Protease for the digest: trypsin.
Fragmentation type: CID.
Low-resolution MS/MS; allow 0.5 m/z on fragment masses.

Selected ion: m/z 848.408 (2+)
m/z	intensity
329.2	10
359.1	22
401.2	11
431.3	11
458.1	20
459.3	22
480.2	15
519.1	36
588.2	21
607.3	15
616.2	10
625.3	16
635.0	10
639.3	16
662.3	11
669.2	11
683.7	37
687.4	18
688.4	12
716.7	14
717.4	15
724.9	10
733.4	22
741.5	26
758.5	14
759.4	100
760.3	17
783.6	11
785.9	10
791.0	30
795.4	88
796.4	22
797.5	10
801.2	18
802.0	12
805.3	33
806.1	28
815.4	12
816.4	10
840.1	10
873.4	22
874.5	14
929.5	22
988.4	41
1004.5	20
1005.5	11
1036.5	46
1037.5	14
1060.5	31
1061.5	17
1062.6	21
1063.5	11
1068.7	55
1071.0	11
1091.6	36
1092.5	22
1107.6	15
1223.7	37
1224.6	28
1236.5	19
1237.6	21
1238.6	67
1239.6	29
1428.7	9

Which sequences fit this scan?
DDQVFSMNPPK[Label:13C(6)]YDK[Label:13C(6)], 0.99

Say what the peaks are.
759.4: y6; 1238.6: y10; 1091.6: y9; 805.3: b7-H2O; 791.0: y13^2; 1239.6: y10 13C; 873.4: y7; 359.1: b3; 733.4: y12^2; 1092.5: y9 13C; 588.2: b5-NH3; 1237.6: a11; 458.1: b4; 1004.5: y8; 760.3: y6 13C; 874.5: y7 13C; 431.3: y3; 662.3: y5; 1005.5: y8 13C; 1428.7: b12

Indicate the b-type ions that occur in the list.
b3, b4 and b12.

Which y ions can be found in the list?
y3, y5, y6, y7, y8, y9, y10, y12 and y13.